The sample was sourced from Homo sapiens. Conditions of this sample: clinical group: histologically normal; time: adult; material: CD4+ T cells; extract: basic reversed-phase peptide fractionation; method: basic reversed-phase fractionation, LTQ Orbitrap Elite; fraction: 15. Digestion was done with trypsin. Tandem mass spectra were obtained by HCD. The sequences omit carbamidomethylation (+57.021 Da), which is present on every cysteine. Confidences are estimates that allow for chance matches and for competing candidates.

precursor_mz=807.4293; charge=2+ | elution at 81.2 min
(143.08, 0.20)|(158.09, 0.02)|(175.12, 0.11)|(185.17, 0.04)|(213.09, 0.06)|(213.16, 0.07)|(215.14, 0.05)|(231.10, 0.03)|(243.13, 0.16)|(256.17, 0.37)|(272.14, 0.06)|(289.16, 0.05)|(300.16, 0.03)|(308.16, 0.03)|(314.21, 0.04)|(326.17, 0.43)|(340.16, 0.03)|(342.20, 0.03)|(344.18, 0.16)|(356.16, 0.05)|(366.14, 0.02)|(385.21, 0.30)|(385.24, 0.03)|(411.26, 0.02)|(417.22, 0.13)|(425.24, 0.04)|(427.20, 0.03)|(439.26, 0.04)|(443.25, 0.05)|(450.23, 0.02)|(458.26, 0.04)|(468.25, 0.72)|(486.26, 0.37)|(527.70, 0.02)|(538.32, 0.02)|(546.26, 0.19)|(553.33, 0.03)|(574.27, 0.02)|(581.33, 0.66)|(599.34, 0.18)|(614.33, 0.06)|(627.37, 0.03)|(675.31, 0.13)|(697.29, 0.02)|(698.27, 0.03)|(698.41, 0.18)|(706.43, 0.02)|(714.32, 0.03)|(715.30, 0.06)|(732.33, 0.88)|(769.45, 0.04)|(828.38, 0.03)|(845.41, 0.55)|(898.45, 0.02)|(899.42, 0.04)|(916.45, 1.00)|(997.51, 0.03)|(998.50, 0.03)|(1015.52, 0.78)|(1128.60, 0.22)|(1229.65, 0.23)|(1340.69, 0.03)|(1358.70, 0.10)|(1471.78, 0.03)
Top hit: [Carbamyl]-VLETLVALGEEQNR
How sure: almost certain
Modified residues: carbamylation on the N-terminus | Elemental formula: C68H116N20O25 | Calculated mass: 1612.8420 Da | Mass error: +1.2 ppm | Share of listed intensity explained: 94% | Bond coverage: 13 of 13 | Protein match: HEAT repeat-containing protein 5B (HEATR5B, Q9P2D3) | Protein's organism: Homo sapiens | Measured neutral mass: 1612.844 Da | Stretches of unproven order: none
Peak assignments:
(143.08, 0.20) = b1+|(158.09, 0.02) = y1-NH3+|(175.12, 0.11) = y1+|(185.17, 0.04) = internal LV-CO|(213.09, 0.06) = internal ET-H2O|(213.16, 0.07) = internal LV|(215.14, 0.05) = internal TL|(231.10, 0.03) = internal ET|(243.13, 0.16) = internal LE|(256.17, 0.37) = b2+|(272.14, 0.06) = y2-NH3+|(289.16, 0.05) = y2+|(300.16, 0.03) = internal LGE|(308.16, 0.03) = unknown|(314.21, 0.04) = internal TLV|(326.17, 0.43) = internal LET-H2O|(340.16, 0.03) = unknown|(342.20, 0.03) = unknown|(344.18, 0.16) = internal LET|(356.16, 0.05) = unknown|(366.14, 0.02) = unknown|(385.21, 0.30) = b3+|(385.24, 0.03) = internal TLVA|(411.26, 0.02) = unknown|(417.22, 0.13) = y3+|(425.24, 0.04) = unknown|(427.20, 0.03) = unknown|(439.26, 0.04) = unknown|(443.25, 0.05) = internal ETLV|(450.23, 0.02) = unknown|(458.26, 0.04) = a4+|(468.25, 0.72) = b4-H2O+|(486.26, 0.37) = b4+|(527.70, 0.02) = unknown|(538.32, 0.02) = unknown|(546.26, 0.19) = y4+|(553.33, 0.03) = unknown|(574.27, 0.02) = unknown|(581.33, 0.66) = b5-H2O+|(599.34, 0.18) = b5+|(614.33, 0.06) = unknown|(627.37, 0.03) = unknown|(675.31, 0.13) = y5+|(697.29, 0.02) = unknown|(698.27, 0.03) = unknown|(698.41, 0.18) = b6+|(706.43, 0.02) = unknown|(714.32, 0.03) = y6-H2O+|(715.30, 0.06) = y6-NH3+|(732.33, 0.88) = y6+|(769.45, 0.04) = b7+|(828.38, 0.03) = y7-NH3+|(845.41, 0.55) = y7+|(898.45, 0.02) = y8-H2O+|(899.42, 0.04) = y8-NH3+|(916.45, 1.00) = y8+|(997.51, 0.03) = y9-H2O+|(998.50, 0.03) = y9-NH3+|(1015.52, 0.78) = y9+|(1128.60, 0.22) = y10+|(1229.65, 0.23) = y11+|(1340.69, 0.03) = y12-H2O+|(1358.70, 0.10) = y12+|(1471.78, 0.03) = y13+